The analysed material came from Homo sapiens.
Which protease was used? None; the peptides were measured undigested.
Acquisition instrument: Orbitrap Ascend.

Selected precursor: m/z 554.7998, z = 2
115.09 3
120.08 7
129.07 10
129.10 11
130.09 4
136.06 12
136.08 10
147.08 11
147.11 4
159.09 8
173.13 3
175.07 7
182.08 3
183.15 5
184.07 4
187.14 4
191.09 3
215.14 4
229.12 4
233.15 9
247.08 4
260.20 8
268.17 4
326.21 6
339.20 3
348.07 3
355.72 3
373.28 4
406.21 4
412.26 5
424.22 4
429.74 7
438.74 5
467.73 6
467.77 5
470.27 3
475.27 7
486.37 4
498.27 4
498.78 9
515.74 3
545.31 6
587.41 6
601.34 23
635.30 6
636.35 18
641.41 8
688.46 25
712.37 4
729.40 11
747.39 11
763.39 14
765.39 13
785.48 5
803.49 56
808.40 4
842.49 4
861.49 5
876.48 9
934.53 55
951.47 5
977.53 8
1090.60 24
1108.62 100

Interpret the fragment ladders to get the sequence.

Neutral mass 1107.585 Da (precursor m/z 554.7998, 2+).

From the C-terminus, the y series, with water plus one proton (19.018) as its origin:
y1 147.11: +128.09 = K
y2 260.20: +113.09 = L/I
y3 373.28: +113.08 = L/I
y4 486.37: +113.09 = L/I
y5 587.41: +101.04 = T
y6 688.46: +101.05 = T
y7 803.49: +115.03 = D
y8 934.53: +131.04 = M
Step from the final y ion to the whole peptide (MH+): 174.06 = a gap that could be A + C, or S + S

Sequence with mass gaps: (174.06 Da)MDTTLLLK. L is written for L/I.

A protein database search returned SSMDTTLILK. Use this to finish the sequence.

174.06 Da is SS, whose residues add up to 174.064.
Whole peptide: calculated 1107.585 Da, measured 1107.585.

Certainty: 0.99
Fragment annotation:
y1-H2O 129.10
y1-NH3 130.09
a2 147.08
y1 147.11
b2 175.07
y2 260.20
y3 373.28
y8^2 467.77
y4 486.37
y5 587.41
y6 688.46
y7-H2O 785.48
y7 803.49
y8 934.53